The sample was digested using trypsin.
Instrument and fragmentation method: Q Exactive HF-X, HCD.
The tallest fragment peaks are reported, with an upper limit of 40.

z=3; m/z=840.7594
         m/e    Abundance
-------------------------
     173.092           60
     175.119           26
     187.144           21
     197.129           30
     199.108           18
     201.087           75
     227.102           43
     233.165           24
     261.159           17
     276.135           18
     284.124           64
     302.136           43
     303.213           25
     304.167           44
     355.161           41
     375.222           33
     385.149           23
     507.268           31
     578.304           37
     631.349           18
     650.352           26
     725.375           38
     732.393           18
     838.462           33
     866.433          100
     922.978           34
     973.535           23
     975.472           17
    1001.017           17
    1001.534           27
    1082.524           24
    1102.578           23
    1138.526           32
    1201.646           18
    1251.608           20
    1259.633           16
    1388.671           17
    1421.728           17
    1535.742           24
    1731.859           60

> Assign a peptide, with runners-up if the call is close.
AETAFGVLPVFEEETHIFQKDI 99%

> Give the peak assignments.
a2: 173.092
internal PV: 197.129
b2: 201.087
internal IF-CO: 233.165
internal IF: 261.159
internal FQ: 276.135
b3-H2O: 284.124
b3: 302.136
internal FGV: 304.167
b4-H2O: 355.161
y3: 375.222
y5: 650.352
y14^2+: 866.433
y15^2+: 922.978
y17^2+: 1001.017
y8: 1001.534
y10: 1259.633
y11: 1388.671
y12: 1535.742
y14: 1731.859

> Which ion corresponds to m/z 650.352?
m/z 650.352 is assigned as y5, that is, the last 5 residues (FQKDI), charge 1+.

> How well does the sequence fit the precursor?
The expected m/z is 840.7601, making the error -0.8 ppm.

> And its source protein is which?
Neurite extension and migration factor (Nexmif, Q5DTT1), residues 1494 to 1515.